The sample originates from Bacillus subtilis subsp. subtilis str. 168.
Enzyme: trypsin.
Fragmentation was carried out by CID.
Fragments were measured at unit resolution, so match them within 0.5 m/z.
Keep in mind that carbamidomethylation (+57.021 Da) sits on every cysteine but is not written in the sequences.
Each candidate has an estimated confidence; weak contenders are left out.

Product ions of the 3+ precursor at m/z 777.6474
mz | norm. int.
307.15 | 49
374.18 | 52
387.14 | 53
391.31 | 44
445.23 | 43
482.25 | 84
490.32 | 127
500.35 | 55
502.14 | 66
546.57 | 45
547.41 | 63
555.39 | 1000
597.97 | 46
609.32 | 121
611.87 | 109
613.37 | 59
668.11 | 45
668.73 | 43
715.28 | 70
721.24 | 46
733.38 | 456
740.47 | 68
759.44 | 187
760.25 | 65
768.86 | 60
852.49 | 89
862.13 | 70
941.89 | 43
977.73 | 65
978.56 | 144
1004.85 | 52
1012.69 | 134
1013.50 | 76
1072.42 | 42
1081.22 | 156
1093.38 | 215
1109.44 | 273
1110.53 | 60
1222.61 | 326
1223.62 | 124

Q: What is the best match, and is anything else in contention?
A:
1. AVNCEHAPVDEPCNECAACK 0.99

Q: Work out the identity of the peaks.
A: 307.15 (y2) | 445.23 (b4) | 547.41 (b10²⁺) | 555.39 (y9²⁺) | 609.32 (y5) | 611.87 (b11²⁺) | 740.47 (b13²⁺) | 852.49 (y7) | 862.13 (b15²⁺) | 941.89 (b16²⁺) | 977.73 (b17²⁺) | 978.56 (b9) | 1012.69 (y8 or b18²⁺) | 1081.22 (y18²⁺) | 1093.38 (b19²⁺ or b10) | 1109.44 (y9) | 1110.53 (y9 M+1) | 1222.61 (b11) | 1223.62 (b11 M+1)